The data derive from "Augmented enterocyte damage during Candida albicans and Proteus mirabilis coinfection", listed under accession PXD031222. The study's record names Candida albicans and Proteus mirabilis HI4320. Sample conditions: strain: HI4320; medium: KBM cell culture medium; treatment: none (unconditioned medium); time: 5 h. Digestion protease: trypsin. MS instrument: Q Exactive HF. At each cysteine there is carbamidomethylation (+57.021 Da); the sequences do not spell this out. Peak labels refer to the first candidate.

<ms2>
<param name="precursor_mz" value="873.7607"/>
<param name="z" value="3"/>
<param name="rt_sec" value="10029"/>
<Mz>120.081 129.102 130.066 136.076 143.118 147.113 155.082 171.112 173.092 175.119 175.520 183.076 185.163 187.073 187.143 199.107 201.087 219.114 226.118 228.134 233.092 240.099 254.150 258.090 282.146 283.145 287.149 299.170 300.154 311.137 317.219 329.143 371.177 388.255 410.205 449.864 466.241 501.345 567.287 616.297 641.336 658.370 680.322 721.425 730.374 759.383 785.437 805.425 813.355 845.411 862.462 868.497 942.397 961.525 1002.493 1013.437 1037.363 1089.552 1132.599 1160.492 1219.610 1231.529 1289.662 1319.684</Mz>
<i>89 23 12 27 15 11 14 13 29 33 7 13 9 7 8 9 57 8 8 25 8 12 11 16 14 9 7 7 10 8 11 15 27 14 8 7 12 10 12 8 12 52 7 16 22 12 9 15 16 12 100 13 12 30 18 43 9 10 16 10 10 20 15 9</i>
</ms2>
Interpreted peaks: 175.119 (y1), 658.370 (y5), 862.462 (y7), 961.525 (y8), 1289.662 (y11), 466.241 (b5), 567.287 (b6), 813.355 (b8), 942.397 (b9), 1013.437 (b10), 1160.492 (b11), 1231.529 (b12), 641.336 (y5-NH3), 680.322 (b7-H2O), 143.118 (int GI-CO), 171.112 (int GI), 173.092 (int EA-CO), 183.076 (int EA-H2O), 201.087 (int EA), 219.114 (int AF), 228.134 (int QV), 258.090 (int PC), 282.146 (int VAE-H2O), 300.154 (int VAE), 311.137 (int AEQ-H2O), 329.143 (int AEQ), 120.081 (immonium F)
Plausible peptides:
* SGIAHTMDEAFAVAEQVGFPCIIR	0.99
Modifications: only the fixed ones; Molecular formula: C115H179N31O35S2; Theoretical neutral mass: 2618.2621 Da; Precursor error: -0.7 ppm; Share of listed intensity explained: 61%; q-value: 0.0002; Taxon: Proteus mirabilis; Residues the ladder does not order: S1-H5, M7-D8, A14-Q16, G18-F19, P20-I23